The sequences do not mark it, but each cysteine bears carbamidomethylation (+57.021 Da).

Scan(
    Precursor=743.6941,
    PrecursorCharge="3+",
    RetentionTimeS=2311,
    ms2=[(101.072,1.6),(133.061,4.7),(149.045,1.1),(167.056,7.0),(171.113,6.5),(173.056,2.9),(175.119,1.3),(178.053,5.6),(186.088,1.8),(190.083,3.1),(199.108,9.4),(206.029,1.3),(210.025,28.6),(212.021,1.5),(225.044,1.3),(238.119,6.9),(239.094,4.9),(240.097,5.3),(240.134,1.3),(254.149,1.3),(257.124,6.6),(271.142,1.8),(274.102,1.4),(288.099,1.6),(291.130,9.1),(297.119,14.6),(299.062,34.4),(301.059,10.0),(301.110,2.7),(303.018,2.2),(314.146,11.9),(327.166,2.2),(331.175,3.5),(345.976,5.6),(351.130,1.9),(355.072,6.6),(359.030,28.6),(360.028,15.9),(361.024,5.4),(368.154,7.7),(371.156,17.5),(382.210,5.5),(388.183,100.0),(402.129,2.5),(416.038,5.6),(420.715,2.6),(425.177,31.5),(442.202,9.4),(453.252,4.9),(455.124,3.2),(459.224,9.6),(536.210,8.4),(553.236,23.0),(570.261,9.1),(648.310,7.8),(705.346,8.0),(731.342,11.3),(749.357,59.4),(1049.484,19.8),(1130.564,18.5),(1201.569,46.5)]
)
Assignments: 133.061 = y1 +N, 190.083 = y2 +G, 291.130 = y3 +T, 388.183 = y4 +P, 459.224 = y5 +A, 186.088 = b2 +QG, 314.146 = b3 +Q, 442.202 = b4 +Q, 570.261 = b5 +Q, 173.056 = y2-17, 274.102 = y3-17, 371.156 = y4-17, 297.119 = b3-17, 425.177 = b4-17, 553.236 = b5-17, 101.072 = a1, 240.134 = internal PAA, 254.149 = internal PGV, 271.142 = internal QAA, 327.166 = internal APTG, 368.154 = internal EHT, 382.210 = internal PGVQ
Match: QGQQQPAAAAEHTPGVQAAPTGN 0.90
Molecular formula: C92H145N31O34
Calculated monoisotopic mass: 2228.0570 Da
Precursor error: +1.5 ppm
Matched intensity: 40%
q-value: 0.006
Organism: Chlamydomonas reinhardtii

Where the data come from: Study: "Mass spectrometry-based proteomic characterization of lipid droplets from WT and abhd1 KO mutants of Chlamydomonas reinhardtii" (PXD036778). The sample originates from Chlamydomonas reinhardtii. Experimental condition: material: isolated lipid droplets; treatment: nitrogen starvation; genotype: abhd1-2 knockout. Digest: trypsin. Tandem mass spectra were obtained on Q Exactive HF.